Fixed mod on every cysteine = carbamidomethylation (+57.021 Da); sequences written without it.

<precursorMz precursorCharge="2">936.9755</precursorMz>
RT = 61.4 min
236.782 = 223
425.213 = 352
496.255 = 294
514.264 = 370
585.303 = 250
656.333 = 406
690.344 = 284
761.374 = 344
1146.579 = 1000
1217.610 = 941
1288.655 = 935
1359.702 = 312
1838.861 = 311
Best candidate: AAATGAAAAAGSQLASAQEAGK - 90%
PTMs: none; Elemental formula: C76H129N25O30; Monoisotopic mass: 1871.9337 Da; Error: +1.5 ppm; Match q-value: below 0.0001; From protein: Uncharacterized protein (CHLRE_06g263250v5, A0A2K3DMT2); Taxon: Chlamydomonas reinhardtii; Precursor neutral mass: 1871.936 Da
Matched peaks:
690.344	y7
761.374	y8
1146.579	y12
1217.610	y13
1288.655	y14
1359.702	y15
514.264	b7
585.303	b8
656.333	b9
425.213	b6-H2O
496.255	b7-H2O

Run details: The sample derives from Chlamydomonas reinhardtii. Conditions of this sample: material: soluble secretome of mating gametes; extract: SDS-PAGE gel slice, tryptic digest. The enzyme used for digestion was trypsin. Data were collected on Orbitrap Fusion.